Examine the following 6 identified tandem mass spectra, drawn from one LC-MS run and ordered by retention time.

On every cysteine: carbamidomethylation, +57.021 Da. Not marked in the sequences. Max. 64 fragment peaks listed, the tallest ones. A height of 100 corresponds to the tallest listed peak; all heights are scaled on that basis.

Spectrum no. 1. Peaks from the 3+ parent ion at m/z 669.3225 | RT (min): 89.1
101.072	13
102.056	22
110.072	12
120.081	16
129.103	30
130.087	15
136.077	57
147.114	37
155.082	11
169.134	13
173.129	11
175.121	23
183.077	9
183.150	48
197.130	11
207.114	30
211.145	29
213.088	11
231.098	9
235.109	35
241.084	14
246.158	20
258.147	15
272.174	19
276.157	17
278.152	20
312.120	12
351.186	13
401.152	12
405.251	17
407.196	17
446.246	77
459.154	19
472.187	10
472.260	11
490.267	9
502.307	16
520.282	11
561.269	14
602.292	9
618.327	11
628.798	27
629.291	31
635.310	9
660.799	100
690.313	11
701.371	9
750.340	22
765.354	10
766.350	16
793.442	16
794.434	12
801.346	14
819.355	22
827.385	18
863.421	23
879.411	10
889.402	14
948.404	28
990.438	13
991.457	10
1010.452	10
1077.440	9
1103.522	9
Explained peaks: Q immonium 101.072 | E immonium 102.056 | y_1-H2O 129.103 | y_1-NH3 130.087 | y_1 147.114 | a_2 183.150 | b_2 211.145 | y_2 278.152 | b_4 405.251 | y_4 446.246 | internal PPPPT 490.267 | b_5 502.307 | y_5 561.269 | internal PPPPTQ 618.327 | y_6 690.313 | y_14^2+ 801.346 | y_7 819.355 | y_16-H2O^2+ 889.402 | y_8 948.404 | y_9 1077.440
ID: PLPPPPTQTEEEEDPAMK
Posterior probability: 0.99
Bonds covered: 11 of 17
Protein match: Tight junction protein 1 (TJP1, Q07157)
Position in protein: 1243-1260
Protein's organism: Homo sapiens
Order not shown by the fragments: P1-L2, P6-T9, P15-A16

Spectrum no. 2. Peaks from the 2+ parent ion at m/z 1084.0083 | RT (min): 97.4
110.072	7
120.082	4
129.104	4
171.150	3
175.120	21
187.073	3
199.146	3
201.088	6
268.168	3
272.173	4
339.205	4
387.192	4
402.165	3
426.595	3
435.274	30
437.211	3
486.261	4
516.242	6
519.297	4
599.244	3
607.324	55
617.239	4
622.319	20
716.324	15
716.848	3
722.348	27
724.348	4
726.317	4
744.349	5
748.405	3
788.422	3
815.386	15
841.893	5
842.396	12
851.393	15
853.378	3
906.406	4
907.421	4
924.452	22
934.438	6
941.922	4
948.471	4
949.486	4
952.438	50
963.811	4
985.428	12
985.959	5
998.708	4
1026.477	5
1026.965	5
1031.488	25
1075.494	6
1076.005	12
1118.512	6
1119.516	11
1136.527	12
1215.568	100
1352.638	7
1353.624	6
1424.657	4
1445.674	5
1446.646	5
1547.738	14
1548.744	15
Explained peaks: H immonium 110.072 | F immonium 120.082 | a_2 171.150 | y_1 175.120 | b_2 199.146 | internal AE 201.088 | b_3-H2O 268.168 | b_4-H2O 339.205 | internal VSAE 387.192 | y_3 435.274 | b_5 486.261 | b_10-H2O^2+ 516.242 | y_5 607.324 | y_6 722.348 | b_7 744.349 | b_8 815.386 | a_9 924.452 | y_8 934.438 | b_9 952.438 | y_9 1031.488 | parent-NH3^2+ 1075.494 | y_10 1118.512 | b_11 1136.527 | y_11 1215.568 | y_12 1352.638 | b_14 1445.674
ID: VVSAEEEAHPSPPDDGDFLR
Posterior probability: 0.99
Bonds covered: 12 of 19
Protein match: Exocyst complex component 3-like protein 4 (EXOC3L4, Q17RC7)
Position in protein: 217-236
Protein's organism: Homo sapiens
Order not shown by the fragments: S3-E5, P13-D14, G16-D17, F18-L19

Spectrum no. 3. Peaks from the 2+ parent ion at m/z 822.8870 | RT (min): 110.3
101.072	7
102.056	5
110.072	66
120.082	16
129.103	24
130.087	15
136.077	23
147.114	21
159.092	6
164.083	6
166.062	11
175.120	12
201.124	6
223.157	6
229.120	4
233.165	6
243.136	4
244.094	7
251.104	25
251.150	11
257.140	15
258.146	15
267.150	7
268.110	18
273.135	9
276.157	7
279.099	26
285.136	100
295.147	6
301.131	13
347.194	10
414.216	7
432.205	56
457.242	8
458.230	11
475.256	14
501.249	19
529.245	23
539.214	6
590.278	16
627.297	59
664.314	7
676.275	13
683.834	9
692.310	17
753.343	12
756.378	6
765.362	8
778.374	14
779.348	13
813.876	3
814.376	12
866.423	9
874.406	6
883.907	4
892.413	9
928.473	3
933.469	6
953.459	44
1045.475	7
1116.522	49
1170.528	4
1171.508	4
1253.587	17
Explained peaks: Q immonium 101.072 | E immonium 102.056 | H immonium 110.072 | y_1-H2O 129.103 | y_1-NH3 130.087 | Y immonium 136.077 | y_1 147.114 | internal SL 201.124 | internal LH-CO 223.157 | internal DQ 244.094 | a_2 251.104 | internal LH 251.150 | y_2-H2O 258.146 | internal HY-CO 273.135 | y_2 276.157 | b_2 279.099 | internal HY 301.131 | y_3 347.194 | internal YLH 414.216 | y_4-H2O 457.242 | y_4-NH3 458.230 | y_4 475.256 | a_4 501.249 | b_4 529.245 | y_5 590.278 | y_10^2+ 627.297 | a_5 664.314 | y_11^2+ 683.834 | b_5 692.310 | y_6 753.343 | y_12-H2O^2+ 756.378 | y_12^2+ 765.362 | b_6 779.348 | parent-H2O^2+ 813.876 | parent-NH3^2+ 814.376 | y_7 866.423 | b_7-H2O 874.406 | b_7 892.413 | y_8 953.459 | y_9 1116.522 | b_9 1170.528 | y_10 1253.587
ID: N(deam)YLHYSLYDQAEK
Posterior probability: 0.99
Bonds covered: 12 of 12
Protein match: 26S proteasome non-ATPase regulatory subunit 3 (PSMD3, O43242)
Position in protein: 257-269
Protein's organism: Homo sapiens
Order not shown by the fragments: none

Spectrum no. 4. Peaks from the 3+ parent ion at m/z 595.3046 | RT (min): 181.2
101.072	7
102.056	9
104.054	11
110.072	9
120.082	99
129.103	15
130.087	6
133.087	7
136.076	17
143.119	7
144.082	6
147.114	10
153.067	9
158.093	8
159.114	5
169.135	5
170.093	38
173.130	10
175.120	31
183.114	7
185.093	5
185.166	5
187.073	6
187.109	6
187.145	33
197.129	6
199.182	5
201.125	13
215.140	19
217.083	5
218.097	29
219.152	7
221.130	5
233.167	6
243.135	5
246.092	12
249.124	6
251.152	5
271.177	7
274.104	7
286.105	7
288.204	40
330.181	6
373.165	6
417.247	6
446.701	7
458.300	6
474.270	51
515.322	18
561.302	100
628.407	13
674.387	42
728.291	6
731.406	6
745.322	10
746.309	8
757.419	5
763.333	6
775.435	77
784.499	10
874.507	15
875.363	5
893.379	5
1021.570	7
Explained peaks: E immonium 102.056 | M immonium 104.054 | F immonium 120.082 | y_1-NH3 158.093 | internal VT-CO 173.130 | y_1 175.120 | internal VT-H2O 183.114 | internal GE 187.073 | internal TL-CO 187.145 | internal TL-H2O 197.129 | internal VT 201.125 | internal TL 215.140 | a_2 218.097 | internal TF-CO 221.130 | internal EL 243.135 | b_2 246.092 | internal TF 249.124 | y_2-NH3 271.177 | internal SGE 274.104 | y_2 288.204 | y_3 417.247 | y_4 474.270 | y_5 561.302 | y_6 674.387 | b_7-H2O 745.322 | b_7-NH3 746.309 | y_7-H2O 757.419 | b_7 763.333 | y_7 775.435 | y_8 874.507 | b_8-NH3 893.379 | y_9 1021.570
ID: NMN(deam)STLTFVTLSGELR
Posterior probability: 0.95
Bonds covered: 10 of 15
Protein match: Phenazine biosynthesis-like domain-containing protein (PBLD, P30039)
Position in protein: 96-111
Protein's organism: Homo sapiens
Order not shown by the fragments: N1-M2, N3-T7

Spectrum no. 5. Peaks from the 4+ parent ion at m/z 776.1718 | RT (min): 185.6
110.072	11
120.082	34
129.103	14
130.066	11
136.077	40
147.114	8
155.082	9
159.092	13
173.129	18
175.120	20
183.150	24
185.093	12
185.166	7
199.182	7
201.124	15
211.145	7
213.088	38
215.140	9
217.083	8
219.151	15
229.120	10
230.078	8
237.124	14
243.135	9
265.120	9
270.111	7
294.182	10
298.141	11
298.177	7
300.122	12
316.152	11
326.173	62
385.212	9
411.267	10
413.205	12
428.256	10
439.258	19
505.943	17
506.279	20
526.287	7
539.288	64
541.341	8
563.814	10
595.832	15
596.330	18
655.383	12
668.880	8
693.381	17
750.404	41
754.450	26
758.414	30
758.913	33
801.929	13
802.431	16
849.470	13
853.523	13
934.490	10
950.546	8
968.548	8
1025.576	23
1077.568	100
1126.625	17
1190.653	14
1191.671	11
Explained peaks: H immonium 110.072 | Y immonium 136.077 | internal GP 155.082 | y_1 175.120 | internal PI-CO 183.150 | internal SP 185.093 | internal DI-CO 201.124 | internal PI 211.145 | internal PD 213.088 | internal IT 215.140 | internal DI 229.120 | internal TY-CO 237.124 | internal TY 265.120 | internal N(deam)GP 270.111 | b_3-NH3 298.141 | internal SPD 300.122 | internal PDI 326.173 | internal SPDI 413.205 | b_4 428.256 | internal PDIL 439.258 | y_14^3+ 505.943 | y_14^3+ isotope 506.279 | y_10^2+ 539.288 | b_5 541.341 | y_11^2+ 595.832 | y_5 596.330 | b_6 655.383 | b_13^2+ 668.880 | y_6 693.381 | y_7 750.404 | b_7 754.450 | y_14^2+ 758.414 | y_14^2+ isotope 758.913 | y_15^2+ 801.929 | y_15^2+ isotope 802.431 | y_8 849.470 | b_8 853.523 | b_9-H2O 950.546 | b_9 968.548 | b_10 1025.576 | y_10 1077.568 | y_11 1190.653
ID: KADIINVVN(deam)GPITYSPDILPMVGPHQGVR
Posterior probability: 0.99
Bonds covered: 17 of 28
Protein match: Dimethylglycine dehydrogenase, mitochondrial (DMGDH, Q9UI17)
Position in protein: 361-389
Protein's organism: Homo sapiens
Order not shown by the fragments: K1-I4, P11-T13, P16-I18, P20-M21, H25-V28

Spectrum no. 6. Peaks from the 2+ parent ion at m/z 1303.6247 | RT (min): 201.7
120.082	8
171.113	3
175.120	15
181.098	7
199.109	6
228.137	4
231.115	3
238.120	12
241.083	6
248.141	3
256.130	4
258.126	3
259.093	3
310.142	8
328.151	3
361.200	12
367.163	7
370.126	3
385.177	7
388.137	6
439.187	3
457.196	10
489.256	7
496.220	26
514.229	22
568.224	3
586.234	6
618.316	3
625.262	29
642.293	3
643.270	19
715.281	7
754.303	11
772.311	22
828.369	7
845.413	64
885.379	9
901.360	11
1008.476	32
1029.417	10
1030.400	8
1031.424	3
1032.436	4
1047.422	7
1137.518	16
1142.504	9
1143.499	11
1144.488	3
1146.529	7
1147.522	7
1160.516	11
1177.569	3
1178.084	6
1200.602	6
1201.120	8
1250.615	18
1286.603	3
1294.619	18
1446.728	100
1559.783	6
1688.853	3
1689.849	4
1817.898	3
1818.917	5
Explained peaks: F immonium 120.082 | internal PT-CO 171.113 | y_1 175.120 | internal PT-H2O 181.098 | internal PT 199.109 | internal GPT-H2O 238.120 | internal EE-H2O 241.083 | a_2 248.141 | internal GPT 256.130 | b_2-H2O 258.126 | internal EE 259.093 | internal PTE-H2O 310.142 | internal PTE 328.151 | y_2 361.200 | internal EEE-H2O 370.126 | internal EEE 388.137 | internal PTEE 457.196 | y_3 489.256 | b_5-NH3 514.229 | internal PTEEE 586.234 | b_6-H2O 642.293 | b_6-NH3 643.270 | internal PTEEEE 715.281 | b_7-NH3 772.311 | y_6 845.413 | b_8-NH3 901.360 | y_7 1008.476 | b_9-H2O 1029.417 | b_9-NH3 1030.400 | b_9 1047.422 | y_8 1137.518 | b_10-H2O 1142.504 | b_10-NH3 1143.499 | b_10 1160.516 | y_9 1250.615 | parent-H2O^2+ 1294.619 | y_11 1446.728 | y_13 1688.853 | y_13 isotope 1689.849 | y_14 1817.898
ID: QFGPTEEEEIPVLEYPMQQWR
Posterior probability: 0.99
Bonds covered: 11 of 20
Protein match: Peroxisomal acyl-coenzyme A oxidase 3 (ACOX3, O15254)
Position in protein: 335-355
Protein's organism: Homo sapiens
Order not shown by the fragments: Q1-E7, P11-V12, P16-Q18

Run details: The specimen is from Homo sapiens. Protease for the digest: trypsin. Ion dissociation was performed by HCD.